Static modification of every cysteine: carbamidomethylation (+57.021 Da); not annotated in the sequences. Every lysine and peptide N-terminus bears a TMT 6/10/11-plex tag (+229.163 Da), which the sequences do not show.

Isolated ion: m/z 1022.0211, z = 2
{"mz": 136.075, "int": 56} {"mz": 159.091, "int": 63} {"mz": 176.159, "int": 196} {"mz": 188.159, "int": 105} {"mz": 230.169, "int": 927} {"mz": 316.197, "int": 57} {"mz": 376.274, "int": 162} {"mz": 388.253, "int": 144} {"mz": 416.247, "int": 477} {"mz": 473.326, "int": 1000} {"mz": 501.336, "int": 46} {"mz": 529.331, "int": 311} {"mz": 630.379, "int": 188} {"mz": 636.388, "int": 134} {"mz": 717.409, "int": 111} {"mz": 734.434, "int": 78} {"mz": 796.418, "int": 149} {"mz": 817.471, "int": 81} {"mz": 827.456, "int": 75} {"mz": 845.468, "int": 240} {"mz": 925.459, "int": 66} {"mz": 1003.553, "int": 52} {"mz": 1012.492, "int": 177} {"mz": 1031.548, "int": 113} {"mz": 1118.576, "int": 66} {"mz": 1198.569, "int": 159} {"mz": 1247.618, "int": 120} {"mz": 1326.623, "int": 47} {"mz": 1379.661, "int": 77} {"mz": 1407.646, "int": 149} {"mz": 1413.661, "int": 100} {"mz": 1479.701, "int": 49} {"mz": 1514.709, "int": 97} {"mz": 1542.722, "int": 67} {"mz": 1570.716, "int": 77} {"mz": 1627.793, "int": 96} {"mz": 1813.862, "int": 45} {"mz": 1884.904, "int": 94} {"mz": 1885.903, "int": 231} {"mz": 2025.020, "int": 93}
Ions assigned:
mz,ion
376.274,y1 +K
473.326,y2 +P
636.388,y3 +Y
796.418,y4 +C
925.459,y5 +E
1012.492,y6 +S
1198.569,y7 +W
1326.623,y8 +Q
1413.661,y9 +S
1514.709,y10 +T
1627.793,y11 +L
416.247,b1 +W
529.331,b2 +L
630.379,b3 +T
717.409,b4 +S
845.468,b5 +Q
1031.548,b6 +W
1118.576,b7 +S
1247.618,b8 +E
1407.646,b9 +C
1570.716,b10 +Y
827.456,b5-H2O
388.253,a1
501.336,a2
817.471,a5
1003.553,a6
1379.661,a9
1542.722,a10
136.075,imm(Y)
159.091,imm(W)
230.169,whole tag
Peptide: WLTSQWSECYPK
Chance of being right: 99%
Modifications: only the fixed ones | Precursor mass error: -3.0 ppm | Intensity explained: 86% | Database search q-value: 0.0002 | Protein: PLAC domain-containing protein (NEMVEDRAFT_v1g99266, A7RZX8) | Protein's organism: Nematostella vectensis | Order not fixed by the main ion series: none

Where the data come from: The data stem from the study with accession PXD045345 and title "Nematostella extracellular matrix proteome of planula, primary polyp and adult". Species of origin: Nematostella vectensis. Recorded for this sample: material: decellularized mesoglea (extracellular matrix). The digestion used trypsin. The instrument in this experiment was Q Exactive.